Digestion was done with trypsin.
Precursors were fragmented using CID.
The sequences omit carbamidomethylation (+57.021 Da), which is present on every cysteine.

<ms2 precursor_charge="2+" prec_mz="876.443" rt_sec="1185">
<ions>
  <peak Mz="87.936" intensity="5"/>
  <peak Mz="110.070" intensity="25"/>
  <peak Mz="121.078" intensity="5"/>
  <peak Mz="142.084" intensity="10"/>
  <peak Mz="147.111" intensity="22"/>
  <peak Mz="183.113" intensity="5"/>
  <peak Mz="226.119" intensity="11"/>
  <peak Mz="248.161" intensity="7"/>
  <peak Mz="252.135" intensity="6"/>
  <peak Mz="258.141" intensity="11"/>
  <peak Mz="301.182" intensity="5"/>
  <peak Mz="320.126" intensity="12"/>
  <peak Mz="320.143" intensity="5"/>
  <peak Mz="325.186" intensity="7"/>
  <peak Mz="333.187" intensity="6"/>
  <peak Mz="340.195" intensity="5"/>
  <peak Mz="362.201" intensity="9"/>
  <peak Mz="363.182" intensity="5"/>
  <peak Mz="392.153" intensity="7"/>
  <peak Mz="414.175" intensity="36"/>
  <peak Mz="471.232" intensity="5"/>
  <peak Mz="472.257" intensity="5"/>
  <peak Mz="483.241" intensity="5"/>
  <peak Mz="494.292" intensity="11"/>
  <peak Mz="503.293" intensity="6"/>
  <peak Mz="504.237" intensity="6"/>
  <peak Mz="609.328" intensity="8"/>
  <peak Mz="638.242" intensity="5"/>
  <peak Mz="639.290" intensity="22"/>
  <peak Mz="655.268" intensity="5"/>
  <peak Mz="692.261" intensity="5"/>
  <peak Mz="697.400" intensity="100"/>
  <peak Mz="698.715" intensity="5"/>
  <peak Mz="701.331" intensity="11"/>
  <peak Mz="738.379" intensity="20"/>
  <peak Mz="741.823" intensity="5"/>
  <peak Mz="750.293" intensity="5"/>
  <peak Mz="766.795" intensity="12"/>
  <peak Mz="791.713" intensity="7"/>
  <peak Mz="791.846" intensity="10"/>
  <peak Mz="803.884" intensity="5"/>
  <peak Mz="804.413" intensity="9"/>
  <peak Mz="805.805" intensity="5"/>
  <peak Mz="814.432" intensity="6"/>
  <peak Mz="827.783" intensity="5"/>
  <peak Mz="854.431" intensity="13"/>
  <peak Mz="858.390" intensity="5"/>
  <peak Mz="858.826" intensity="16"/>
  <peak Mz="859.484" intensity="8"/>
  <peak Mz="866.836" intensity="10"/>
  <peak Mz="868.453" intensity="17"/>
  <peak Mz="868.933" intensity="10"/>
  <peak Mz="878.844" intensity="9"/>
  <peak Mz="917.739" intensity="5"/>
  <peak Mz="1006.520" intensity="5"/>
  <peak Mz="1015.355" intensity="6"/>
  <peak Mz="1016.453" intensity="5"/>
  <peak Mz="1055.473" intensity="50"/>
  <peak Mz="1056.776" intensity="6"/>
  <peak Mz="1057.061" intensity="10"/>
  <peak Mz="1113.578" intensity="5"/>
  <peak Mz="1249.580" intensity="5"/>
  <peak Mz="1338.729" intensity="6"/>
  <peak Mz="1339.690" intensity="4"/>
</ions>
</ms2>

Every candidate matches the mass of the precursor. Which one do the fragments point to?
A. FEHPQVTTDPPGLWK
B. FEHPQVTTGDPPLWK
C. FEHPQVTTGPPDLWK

A, namely FEHPQVTTDPPGLWK.

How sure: 0.99
Peak labels: H immonium = 110.070, y1+ = 147.111, int PQ = 226.119, int PPG = 252.135, int PQV = 325.186, y2+ = 333.187, b3+ = 414.175, y4+ = 503.293, b5+ = 639.290, y6+ = 697.400, b13-H2O++ = 701.331, y13++ = 738.379, b9+ = 1055.473, y10+ = 1113.578, b11+ = 1249.580, y12+ = 1338.729